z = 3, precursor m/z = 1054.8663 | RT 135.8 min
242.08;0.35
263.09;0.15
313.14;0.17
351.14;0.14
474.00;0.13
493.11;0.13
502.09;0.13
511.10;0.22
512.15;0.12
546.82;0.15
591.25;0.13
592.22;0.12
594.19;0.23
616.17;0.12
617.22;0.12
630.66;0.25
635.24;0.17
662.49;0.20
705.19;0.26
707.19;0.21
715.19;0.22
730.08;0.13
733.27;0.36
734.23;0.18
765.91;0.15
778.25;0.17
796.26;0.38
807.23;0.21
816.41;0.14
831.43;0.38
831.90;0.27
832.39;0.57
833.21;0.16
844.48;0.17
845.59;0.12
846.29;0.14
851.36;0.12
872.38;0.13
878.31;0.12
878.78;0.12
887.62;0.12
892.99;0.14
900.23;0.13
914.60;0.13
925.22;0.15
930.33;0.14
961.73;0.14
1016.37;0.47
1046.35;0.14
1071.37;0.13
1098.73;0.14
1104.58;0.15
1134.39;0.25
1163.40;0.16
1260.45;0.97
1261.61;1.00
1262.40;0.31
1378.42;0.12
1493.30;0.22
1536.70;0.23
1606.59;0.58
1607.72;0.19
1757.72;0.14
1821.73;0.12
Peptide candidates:
#1 AAVAEGYAVPGDQITIAAGM(+15.99)PFGQGGTTNLLR (prob. 0.90)
PTMs: oxidation on M20
Calculated mass: 3161.5815 Da
Mass error: -1.4 ppm
Matched intensity: 36%
Bond coverage: 11 of 31
Observed mass: 3161.577 Da
Marked peaks:
616.17  y5
831.43  y8
1016.37  y10
1163.40  y11
1260.45  y12
1606.59  y16
242.08  b3
313.14  b4
733.27  b8
832.39  b9
878.78  b19^2
851.36  y17-18^2
715.19  b8-18
734.23  b8 M+1
833.21  b9 M+1
1607.72  y16 M+1

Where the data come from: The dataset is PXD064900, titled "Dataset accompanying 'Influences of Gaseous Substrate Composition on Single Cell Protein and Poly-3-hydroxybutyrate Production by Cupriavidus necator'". The sample was taken from Cupriavidus necator H16. Sample details: strain: H16 (ATCC 17699); material: cell pellet; medium: defined minimal medium DSM 55 modified. Digest: trypsin. MS/MS acquired on Orbitrap Fusion Lumos. MS2 resolution: low (0.5 m/z tolerance).